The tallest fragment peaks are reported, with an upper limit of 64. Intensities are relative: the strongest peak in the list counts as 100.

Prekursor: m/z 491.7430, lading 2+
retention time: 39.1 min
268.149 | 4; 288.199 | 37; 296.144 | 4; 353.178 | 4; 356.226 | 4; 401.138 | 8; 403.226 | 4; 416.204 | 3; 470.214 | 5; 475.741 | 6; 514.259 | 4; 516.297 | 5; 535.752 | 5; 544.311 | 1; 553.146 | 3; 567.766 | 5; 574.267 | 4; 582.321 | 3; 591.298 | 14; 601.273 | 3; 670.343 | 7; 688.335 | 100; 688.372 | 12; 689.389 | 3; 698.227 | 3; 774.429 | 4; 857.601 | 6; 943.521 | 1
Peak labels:
m/z 288.199: y2
m/z 403.226: y3
m/z 574.267: y5-NH3
m/z 591.298: y5
m/z 670.343: y6-H2O
m/z 688.335: y6
Best hit: FFPMGDIR [0.95]
Chemical formula: C46H67N11O11S
Monoisotopic mass: 981.4742 Da
Matched intensity: 63%
Backbone bonds with an ion: 4 of 7
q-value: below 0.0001
Protein: 3-isopropylmalate dehydratase large subunit (leuC, B8GY66)
Observed mass: 981.471 Da
Peptide ends: one end was not made by the enzyme
Order not shown by the fragments: M4-G5, I7-R8

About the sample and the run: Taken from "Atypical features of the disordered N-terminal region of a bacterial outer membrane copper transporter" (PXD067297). The sample was taken from Caulobacter vibrioides NA1000. Sample conditions: strain: NA1000; medium: PYE. The digest was prepared with trypsin. MS used: timsTOF Pro.